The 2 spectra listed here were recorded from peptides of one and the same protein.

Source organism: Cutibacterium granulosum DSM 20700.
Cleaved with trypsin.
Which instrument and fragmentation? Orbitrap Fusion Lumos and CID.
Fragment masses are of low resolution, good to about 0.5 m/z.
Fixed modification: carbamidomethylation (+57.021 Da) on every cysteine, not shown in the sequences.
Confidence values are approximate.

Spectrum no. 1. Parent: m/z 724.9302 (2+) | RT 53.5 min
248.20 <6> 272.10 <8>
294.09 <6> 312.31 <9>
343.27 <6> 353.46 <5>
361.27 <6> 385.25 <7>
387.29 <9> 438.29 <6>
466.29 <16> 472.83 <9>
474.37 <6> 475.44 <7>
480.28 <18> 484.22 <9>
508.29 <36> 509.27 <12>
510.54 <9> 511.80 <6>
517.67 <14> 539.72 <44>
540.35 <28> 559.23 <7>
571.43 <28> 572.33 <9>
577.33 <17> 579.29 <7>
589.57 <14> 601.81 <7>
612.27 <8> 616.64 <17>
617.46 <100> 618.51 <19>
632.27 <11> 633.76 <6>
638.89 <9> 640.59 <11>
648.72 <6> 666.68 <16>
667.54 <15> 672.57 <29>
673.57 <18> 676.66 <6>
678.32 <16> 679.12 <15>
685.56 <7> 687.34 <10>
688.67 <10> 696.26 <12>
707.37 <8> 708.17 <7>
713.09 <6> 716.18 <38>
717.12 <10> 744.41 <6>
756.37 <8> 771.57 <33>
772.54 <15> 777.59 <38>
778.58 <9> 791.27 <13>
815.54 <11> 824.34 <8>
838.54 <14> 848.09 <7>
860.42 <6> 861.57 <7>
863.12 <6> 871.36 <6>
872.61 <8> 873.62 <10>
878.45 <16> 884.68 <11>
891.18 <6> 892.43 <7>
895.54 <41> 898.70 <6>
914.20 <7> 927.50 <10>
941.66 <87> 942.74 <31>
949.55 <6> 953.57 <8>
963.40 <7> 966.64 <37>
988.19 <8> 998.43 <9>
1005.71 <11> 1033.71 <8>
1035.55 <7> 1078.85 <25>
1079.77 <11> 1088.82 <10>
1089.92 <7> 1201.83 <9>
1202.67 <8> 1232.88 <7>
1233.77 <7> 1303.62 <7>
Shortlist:
* GDVVHGLVTPLLTK | 99%
Ions assigned: 248.20 = y2 | 272.10 = b3 | 361.27 = y3 | 474.37 = y4 | 480.28 = a5 | 508.29 = b5 | 509.27 = b5 M+1 | 539.72 = y10(2+) | 571.43 = y5 | 572.33 = y5 M+1 | 589.57 = y11(2+) | 638.89 = y12(2+) | 672.57 = y6 | 678.32 = b7 | 716.18 = parent-H2O(2+) | 771.57 = y7 | 772.54 = y7 M+1 | 777.59 = b8 | 778.58 = b8 M+1 | 860.42 = b9-H2O | 878.45 = b9 | 884.68 = y8 | 941.66 = y9 | 942.74 = y9 M+1 | 1078.85 = y10 | 1079.77 = y10 M+1 | 1088.82 = b11 | 1089.92 = b11 M+1 | 1201.83 = b12 | 1202.67 = b12 M+1

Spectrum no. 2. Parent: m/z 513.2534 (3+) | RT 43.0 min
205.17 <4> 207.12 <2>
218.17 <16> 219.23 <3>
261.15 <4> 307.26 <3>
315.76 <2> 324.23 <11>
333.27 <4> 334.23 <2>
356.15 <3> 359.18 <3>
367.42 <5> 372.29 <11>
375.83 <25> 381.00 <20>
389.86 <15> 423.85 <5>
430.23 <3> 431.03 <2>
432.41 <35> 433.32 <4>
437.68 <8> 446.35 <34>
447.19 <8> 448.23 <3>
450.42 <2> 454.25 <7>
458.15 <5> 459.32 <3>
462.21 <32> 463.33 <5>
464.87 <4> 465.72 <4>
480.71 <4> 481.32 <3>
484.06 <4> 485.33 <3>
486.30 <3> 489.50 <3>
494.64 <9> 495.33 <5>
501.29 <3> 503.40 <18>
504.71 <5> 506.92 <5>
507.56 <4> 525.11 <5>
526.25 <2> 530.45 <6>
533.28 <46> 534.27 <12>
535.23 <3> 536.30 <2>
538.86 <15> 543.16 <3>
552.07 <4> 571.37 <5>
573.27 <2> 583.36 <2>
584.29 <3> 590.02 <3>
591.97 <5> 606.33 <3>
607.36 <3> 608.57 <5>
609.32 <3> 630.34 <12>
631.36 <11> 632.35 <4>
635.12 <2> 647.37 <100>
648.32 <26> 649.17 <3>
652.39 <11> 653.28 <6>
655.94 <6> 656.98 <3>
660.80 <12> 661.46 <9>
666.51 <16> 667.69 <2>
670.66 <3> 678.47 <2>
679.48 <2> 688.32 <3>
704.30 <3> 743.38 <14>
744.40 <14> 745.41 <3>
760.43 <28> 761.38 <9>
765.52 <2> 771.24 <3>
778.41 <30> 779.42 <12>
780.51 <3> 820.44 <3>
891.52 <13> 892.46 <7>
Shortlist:
* AFHQFFLNAEDAK | 99%
Ions assigned: 218.17 = y2 | 324.23 = y6(2+) | 333.27 = y3 | 356.15 = b3 | 381.00 = y7(2+) or b6-H2O(2+) | 389.86 = b6(2+) | 446.35 = b7(2+) | 462.21 = y4 | 463.33 = y4 M+1 | 503.40 = b8(2+) | 533.28 = y5 | 534.27 = y5 M+1 | 538.86 = b9(2+) | 630.34 = y6-NH3 | 647.37 = y6 | 648.32 = y6 M+1 | 660.80 = b11(2+) or y11(2+) | 743.38 = y7-NH3 | 760.43 = y7 | 761.38 = y7 M+1 | 778.41 = b6 | 779.42 = b6 M+1 | 891.52 = b7 | 892.46 = b7 M+1

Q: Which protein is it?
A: Tyrosine--tRNA ligase (tyrS, U1F7P7).

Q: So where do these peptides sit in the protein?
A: GDVVHGLVTPLLTK (210-223), AFHQFFLNAEDAK (248-260).

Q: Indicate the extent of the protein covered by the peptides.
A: The sequence coverage is 27 of 418 residues, equal to 6%.